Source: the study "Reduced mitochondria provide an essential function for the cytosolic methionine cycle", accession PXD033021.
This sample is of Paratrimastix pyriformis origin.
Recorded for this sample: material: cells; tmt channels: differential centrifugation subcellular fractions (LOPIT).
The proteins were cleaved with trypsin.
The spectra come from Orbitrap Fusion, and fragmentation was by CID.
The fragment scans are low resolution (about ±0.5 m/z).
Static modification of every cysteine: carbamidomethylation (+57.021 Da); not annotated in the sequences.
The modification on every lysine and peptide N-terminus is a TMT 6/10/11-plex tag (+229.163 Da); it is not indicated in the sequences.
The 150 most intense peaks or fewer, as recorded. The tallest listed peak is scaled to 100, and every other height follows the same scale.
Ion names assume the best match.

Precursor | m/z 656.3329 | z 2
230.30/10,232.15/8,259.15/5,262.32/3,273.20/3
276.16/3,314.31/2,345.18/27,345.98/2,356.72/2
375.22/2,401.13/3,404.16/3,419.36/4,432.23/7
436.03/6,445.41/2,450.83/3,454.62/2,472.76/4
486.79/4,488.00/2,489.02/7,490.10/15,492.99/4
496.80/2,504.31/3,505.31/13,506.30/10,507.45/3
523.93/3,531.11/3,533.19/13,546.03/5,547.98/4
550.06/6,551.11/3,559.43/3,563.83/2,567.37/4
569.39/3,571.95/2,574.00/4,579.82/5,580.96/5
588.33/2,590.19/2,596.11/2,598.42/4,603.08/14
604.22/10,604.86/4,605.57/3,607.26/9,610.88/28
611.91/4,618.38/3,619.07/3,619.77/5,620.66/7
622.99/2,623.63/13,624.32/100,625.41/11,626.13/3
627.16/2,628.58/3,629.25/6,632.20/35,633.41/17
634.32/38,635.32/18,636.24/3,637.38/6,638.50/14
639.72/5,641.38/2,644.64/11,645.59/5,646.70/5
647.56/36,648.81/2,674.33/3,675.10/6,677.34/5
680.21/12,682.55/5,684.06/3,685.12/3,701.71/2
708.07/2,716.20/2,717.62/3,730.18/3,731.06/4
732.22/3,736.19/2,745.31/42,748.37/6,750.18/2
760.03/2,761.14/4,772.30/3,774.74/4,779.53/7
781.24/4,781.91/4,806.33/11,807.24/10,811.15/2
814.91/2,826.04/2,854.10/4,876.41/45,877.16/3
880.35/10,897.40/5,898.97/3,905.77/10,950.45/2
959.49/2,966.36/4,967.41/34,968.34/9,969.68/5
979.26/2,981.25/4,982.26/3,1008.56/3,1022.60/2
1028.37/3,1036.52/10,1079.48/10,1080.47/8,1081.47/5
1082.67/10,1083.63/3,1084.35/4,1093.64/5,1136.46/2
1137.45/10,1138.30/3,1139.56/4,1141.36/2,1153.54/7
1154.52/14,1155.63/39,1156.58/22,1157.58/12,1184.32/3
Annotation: 876.41 = b6; 745.31 = b5; 647.56 = p-H2O 2+; 632.20 = b4; 967.41 = y8; 345.18 = b1; 533.19 = b3; 505.31 = a3; 680.21 = y5; 1137.45 = b8; 880.35 = y7; 1036.52 = b7; 968.34 = y8 M+1; 432.23 = b2; 436.03 = y3; 1138.30 = b8 M+1; 276.16 = y2; 404.16 = a2
Putative peptide: DSTVLMCTR (99%)
Modifications: only the fixed ones | Share of listed intensity explained: 27% | Cleavages seen: 8 of 8 | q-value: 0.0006 | Species: Paratrimastix pyriformis | Neutral mass: 1310.651 Da | Residues whose order the peaks leave open: none